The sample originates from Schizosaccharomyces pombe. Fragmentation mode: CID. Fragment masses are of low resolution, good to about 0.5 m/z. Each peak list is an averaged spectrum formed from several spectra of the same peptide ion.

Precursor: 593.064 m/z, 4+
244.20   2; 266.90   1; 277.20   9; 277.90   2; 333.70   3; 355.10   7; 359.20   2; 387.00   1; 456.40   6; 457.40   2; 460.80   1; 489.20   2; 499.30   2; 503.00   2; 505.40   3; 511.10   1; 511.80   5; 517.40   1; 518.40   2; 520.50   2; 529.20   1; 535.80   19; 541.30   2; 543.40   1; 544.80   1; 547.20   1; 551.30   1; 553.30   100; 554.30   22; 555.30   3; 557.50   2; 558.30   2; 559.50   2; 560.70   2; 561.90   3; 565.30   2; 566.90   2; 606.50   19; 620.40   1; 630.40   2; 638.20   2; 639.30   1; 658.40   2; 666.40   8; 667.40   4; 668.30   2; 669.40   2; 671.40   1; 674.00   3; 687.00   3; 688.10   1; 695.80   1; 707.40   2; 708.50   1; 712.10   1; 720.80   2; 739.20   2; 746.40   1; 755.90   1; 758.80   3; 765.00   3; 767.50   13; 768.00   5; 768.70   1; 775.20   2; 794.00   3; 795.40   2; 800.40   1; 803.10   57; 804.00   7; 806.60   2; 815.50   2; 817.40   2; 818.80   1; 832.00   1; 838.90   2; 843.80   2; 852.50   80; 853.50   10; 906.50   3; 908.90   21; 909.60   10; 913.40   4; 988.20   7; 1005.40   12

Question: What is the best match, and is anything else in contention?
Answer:
- APITATHVHGASGFEGAVLPPPSR - secure

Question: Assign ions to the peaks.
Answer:
m/z 456.40: y4
m/z 553.30: y5
m/z 277.20: y5^2
m/z 666.40: y6
m/z 333.70: y6^2
m/z 767.50: b16^2
m/z 803.10: b17^2
m/z 535.80: b17^3
m/z 852.50: b18^2
m/z 908.90: b19^2
m/z 606.50: b19^3
m/z 457.40: y4 13C
m/z 554.30: y5 13C
m/z 667.40: y6 13C

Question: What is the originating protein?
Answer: Uncharacterized protein C1683.06c (SPBC1683.06c, Q9P6J4), residues 72 to 95.

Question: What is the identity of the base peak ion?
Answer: The peak at m/z 553.30 is the ion y5, which here means the last 5 residues (PPPSR), charge 1+.

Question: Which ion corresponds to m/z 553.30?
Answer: mz=553.30; ion=y5; description=the last 5 residues (PPPSR), charge 1+

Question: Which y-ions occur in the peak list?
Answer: y4, y5 and y6.